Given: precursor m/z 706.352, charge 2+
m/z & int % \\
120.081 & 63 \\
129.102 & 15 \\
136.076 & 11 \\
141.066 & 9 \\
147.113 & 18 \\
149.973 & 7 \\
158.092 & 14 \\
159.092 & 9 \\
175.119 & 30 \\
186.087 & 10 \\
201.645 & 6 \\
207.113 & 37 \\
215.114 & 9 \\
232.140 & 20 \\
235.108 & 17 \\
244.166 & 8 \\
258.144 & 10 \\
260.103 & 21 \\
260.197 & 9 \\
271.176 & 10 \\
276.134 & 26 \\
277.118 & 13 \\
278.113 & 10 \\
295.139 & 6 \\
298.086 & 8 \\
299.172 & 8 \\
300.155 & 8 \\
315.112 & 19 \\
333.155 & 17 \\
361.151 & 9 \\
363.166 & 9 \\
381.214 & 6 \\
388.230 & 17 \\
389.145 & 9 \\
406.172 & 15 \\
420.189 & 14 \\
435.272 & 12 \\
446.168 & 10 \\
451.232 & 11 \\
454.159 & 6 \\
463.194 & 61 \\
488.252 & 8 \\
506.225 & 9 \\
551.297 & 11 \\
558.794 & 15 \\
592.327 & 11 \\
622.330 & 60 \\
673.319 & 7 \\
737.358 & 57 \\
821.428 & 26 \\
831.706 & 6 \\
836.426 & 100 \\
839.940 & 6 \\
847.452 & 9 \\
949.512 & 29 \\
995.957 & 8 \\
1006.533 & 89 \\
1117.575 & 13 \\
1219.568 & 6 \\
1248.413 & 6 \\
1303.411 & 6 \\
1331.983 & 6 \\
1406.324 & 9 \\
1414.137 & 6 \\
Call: (+43.01)-SFQGIVDAYGVGR
Estimated probability: 99%
Modified residues: carbamylation on the N-terminus | Molecular formula: C62H94N18O20 | Bonds covered: 10 of 12 | From protein: V-type proton ATPase 116 kDa subunit a 3 (TCIRG1, Q13488) | Residues: 370-382 | Measured neutral mass: 1410.689 Da | Order not fixed by the main ion series: S1-F2, G10-V11
What each peak is: y8 836.426 | y10 1006.533 | imm(F) 120.081 | b4 463.194 | y6 622.330 | y7 737.358 | int. AY-CO 207.113 | y1 175.119 | y9 949.512 | int. FQ 276.134 | b2-H2O 260.103 | y2 232.140 | int. AY 235.108 | y4 388.230 | int. FQG 333.155 | b3 406.172 | y11-H2O(2+) 558.794 | y1-NH3 158.092 | imm(Y) 136.076 | y5 551.297 | b4-NH3 446.168 | int. QG 186.087 | b2 278.113 | b3-NH3 389.145 | y2-NH3 215.114 | int. QGI 299.172 | b12-H2O 1219.568

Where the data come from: Sample organism: Homo sapiens. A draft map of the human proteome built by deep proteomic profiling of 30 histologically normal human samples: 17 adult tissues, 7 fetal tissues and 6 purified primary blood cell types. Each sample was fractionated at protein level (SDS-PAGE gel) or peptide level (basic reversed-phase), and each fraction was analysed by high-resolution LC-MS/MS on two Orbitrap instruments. The sample: clinical group: histologically normal; time: adult; material: monocytes; extract: basic reversed-phase peptide fractionation; method: basic reversed-phase fractionation, LTQ Orbitrap Elite; fraction: 25. Fragment ions were generated by HCD.